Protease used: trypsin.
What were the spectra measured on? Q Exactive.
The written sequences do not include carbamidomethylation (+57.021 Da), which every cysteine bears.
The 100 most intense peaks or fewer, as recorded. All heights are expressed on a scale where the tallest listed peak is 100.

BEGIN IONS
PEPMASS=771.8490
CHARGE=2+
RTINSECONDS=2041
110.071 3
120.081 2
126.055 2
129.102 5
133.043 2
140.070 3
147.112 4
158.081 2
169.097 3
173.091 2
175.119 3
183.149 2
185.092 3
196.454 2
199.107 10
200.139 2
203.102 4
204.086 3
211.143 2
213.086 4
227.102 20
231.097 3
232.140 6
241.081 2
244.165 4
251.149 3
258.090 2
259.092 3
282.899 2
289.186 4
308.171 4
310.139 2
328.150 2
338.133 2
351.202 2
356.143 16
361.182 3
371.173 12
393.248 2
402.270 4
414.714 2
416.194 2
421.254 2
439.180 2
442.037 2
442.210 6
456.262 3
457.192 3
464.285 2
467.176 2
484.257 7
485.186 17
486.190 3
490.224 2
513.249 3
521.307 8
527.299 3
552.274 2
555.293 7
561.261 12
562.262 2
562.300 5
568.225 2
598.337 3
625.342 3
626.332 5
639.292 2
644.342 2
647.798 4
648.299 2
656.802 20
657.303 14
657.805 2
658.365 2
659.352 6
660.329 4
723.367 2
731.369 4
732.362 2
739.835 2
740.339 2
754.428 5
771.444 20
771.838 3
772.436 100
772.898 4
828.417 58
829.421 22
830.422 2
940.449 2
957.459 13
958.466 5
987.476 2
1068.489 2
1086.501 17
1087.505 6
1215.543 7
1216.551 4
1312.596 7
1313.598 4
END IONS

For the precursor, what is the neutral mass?
The calculation (m/z − 1.00728) × 2 returns 1541.683 Da.

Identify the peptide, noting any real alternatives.
ETPEEEPAVAEEGR 99%

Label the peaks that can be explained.
| m/z | ion |
|---|---|
| 169.097 | internal PA |
| 175.119 | y1 |
| 199.107 | internal TP |
| 203.102 | a2 |
| 213.086 | b2-H2O |
| 227.102 | internal PE |
| 231.097 | b2 |
| 232.140 | y2 |
| 241.081 | internal EE-H2O |
| 259.092 | internal EE |
| 310.139 | b3-H2O |
| 328.150 | b3 |
| 338.133 | internal PEE-H2O |
| 356.143 | internal PEE |
| 361.182 | y3 |
| 414.714 | y8++ |
| 439.180 | b4-H2O |
| 457.192 | b4 |
| 485.186 | internal PEEE |
| 486.190 | internal PEEE isotope |
| 490.224 | y4 |
| 561.261 | y5 |
| 562.262 | y5 isotope |
| 568.225 | b5-H2O |
| 647.798 | y12-H2O++ |
| 648.299 | y12-H2O++ isotope |
| 656.802 | y12++ |
| 657.303 | y12++ isotope |
| 657.805 | y12++ 2nd isotope |
| 660.329 | y6 |
| 731.369 | y7 |
| 828.417 | y8 |
| 829.421 | y8 isotope |
| 830.422 | y8 2nd isotope |
| 957.459 | y9 |
| 958.466 | y9 isotope |
| 1068.489 | y10-H2O |
| 1086.501 | y10 |
| 1087.505 | y10 isotope |
| 1215.543 | y11 |
| 1216.551 | y11 isotope |
| 1312.596 | y12 |
| 1313.598 | y12 isotope |

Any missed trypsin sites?
Missed cleavages: none.